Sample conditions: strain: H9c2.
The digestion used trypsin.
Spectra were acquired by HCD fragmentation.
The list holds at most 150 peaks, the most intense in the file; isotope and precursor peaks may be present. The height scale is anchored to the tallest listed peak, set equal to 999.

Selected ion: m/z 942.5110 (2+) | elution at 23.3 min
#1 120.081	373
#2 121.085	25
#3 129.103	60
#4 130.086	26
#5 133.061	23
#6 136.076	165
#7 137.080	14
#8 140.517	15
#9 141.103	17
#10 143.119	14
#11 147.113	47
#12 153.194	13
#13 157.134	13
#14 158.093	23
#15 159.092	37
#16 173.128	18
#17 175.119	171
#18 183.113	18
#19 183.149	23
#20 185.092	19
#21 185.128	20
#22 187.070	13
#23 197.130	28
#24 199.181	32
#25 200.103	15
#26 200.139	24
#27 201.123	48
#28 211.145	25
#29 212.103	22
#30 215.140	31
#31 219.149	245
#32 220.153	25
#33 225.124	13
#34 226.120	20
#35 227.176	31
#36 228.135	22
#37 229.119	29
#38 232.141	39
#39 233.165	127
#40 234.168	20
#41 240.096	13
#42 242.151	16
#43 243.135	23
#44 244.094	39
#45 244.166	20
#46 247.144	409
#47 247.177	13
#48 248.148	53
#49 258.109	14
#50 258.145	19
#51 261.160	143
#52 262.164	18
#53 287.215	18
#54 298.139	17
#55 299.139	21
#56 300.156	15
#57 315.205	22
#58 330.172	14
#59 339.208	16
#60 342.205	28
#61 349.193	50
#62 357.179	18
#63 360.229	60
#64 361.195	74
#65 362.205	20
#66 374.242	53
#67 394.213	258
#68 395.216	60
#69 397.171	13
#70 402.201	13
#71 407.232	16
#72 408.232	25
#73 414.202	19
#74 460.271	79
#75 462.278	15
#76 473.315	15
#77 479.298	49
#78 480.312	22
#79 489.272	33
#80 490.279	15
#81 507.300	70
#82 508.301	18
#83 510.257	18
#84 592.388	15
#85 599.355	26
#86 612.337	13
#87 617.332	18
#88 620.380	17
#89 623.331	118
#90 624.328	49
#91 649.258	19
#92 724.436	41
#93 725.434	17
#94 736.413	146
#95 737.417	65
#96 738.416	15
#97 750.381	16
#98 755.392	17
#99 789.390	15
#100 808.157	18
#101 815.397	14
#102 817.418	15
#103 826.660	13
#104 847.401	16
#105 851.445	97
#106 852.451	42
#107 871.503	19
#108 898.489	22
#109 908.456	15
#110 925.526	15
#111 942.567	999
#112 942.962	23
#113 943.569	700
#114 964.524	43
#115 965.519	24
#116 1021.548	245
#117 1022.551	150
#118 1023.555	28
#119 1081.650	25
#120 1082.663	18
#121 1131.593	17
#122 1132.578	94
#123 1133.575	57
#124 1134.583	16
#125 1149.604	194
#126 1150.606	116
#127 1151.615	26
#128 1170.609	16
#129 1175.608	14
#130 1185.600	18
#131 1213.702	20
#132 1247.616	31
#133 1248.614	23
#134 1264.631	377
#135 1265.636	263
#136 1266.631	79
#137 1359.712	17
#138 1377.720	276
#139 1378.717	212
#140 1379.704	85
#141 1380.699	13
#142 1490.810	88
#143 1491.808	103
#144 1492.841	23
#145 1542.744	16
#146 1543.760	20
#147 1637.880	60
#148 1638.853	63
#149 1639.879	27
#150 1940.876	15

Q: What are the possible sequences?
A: FVFLLDQGLDIYVWR
Posterior probability: 0.99

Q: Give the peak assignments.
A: b2 at 247.14 | y10 at 1264.63 | imm(F) at 120.08 | y11 at 1377.72 | y10 isotope at 1265.64 | b3 at 394.21 | y8 at 1021.55 | a2 at 219.15 | y11 isotope at 1378.72 | y9 at 1149.60 | y1 at 175.12 | imm(Y) at 136.08 | y8 isotope at 1022.55 | y5 at 736.41 | int FL at 261.16 | int FL-CO at 233.17 | y4 at 623.33 | y9 isotope at 1150.61 | y12 isotope at 1491.81 | y6 at 851.45 | y9-NH3 at 1132.58 | y12 at 1490.81 | y3 at 460.27 | y10 2nd isotope at 1266.63 | y2 at 361.20 | b4 at 507.30 | y5 isotope at 737.42 | y13 at 1637.88 | int VFL at 360.23 | b3 isotope at 395.22 | y9-NH3 isotope at 1133.58 | b2 isotope at 248.15 | int FLL at 374.24 | int LD-CO at 201.12 | y7 at 964.52 | y6 isotope at 852.45 | int DQ at 244.09 | imm(W) at 159.09 | int FLLD at 489.27 | int LL-CO at 199.18 | int LL at 227.18 | y10-NH3 at 1247.62 | int LD at 229.12 | int LLD at 342.21 | y8 2nd isotope at 1023.56 | y9 2nd isotope at 1151.62 | a2 isotope at 220.15 | imm(F) isotope at 121.09 | y7 isotope at 965.52 | y1-NH3 at 158.09 | y10-NH3 isotope at 1248.61 | int FL-CO isotope at 234.17 | int LDQG at 414.20 | b4 isotope at 508.30 | int FL isotope at 262.16 | int LDQ at 357.18 | b5 at 620.38 | y11-H2O at 1359.71 | y9-NH3 2nd isotope at 1134.58 | int FLLD isotope at 490.28 | a5 at 592.39 | int VFLL at 473.32 | y5 2nd isotope at 738.42 | imm(Y) isotope at 137.08

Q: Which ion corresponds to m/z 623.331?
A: You are looking at y4 at m/z 623.331, which corresponds to the last 4 residues (YVWR), charge 1+.